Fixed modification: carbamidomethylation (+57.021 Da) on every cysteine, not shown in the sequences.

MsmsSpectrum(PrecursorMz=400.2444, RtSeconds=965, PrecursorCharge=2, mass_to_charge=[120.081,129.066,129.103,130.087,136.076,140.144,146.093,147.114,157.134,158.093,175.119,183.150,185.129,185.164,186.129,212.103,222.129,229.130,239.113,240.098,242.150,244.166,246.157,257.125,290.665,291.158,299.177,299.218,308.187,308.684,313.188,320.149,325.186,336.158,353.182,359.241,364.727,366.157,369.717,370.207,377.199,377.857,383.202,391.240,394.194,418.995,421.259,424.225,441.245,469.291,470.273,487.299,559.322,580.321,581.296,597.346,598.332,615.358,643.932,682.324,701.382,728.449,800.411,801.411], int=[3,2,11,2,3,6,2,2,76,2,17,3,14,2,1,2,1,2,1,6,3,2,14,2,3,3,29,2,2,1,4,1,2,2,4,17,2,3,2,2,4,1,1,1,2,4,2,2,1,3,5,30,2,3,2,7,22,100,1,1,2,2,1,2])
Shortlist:
- AIQQLAR (confident, 98%)
Modifications: none
Calculated mass: 798.4712 Da
Mass error: +3.8 ppm
Intensity explained: 71%
Cleavages seen: 6 of 6
Measured neutral mass: 798.474 Da
Residues the ladder does not order: none
Ions assigned: 615.358 is y5 | 157.134 is a2 | 487.299 is y4 | 598.332 is y5-NH3 | 175.119 is y1 | 359.241 is y3 | 246.157 is y2 | 185.129 is b2 | 470.273 is y4-NH3 | 313.188 is b3 | 469.291 is y4-H2O | 242.150 is int(IQ) | 257.125 is int(QQ) | 229.130 is y2-NH3 | 308.187 is y5(2+) | 370.207 is int(IQQ) | 728.449 is y6 | 424.225 is b4-NH3 | 158.093 is y1-NH3 | 364.727 is y6(2+) | 441.245 is b4 | 391.240 is prec-H2O(2+)

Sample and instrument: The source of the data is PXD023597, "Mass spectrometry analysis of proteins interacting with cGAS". The sample analysed here came from Homo sapiens. Proteins were subjected to digestion with trypsin. Instrument: LTQ Orbitrap Elite (fragmentation by HCD).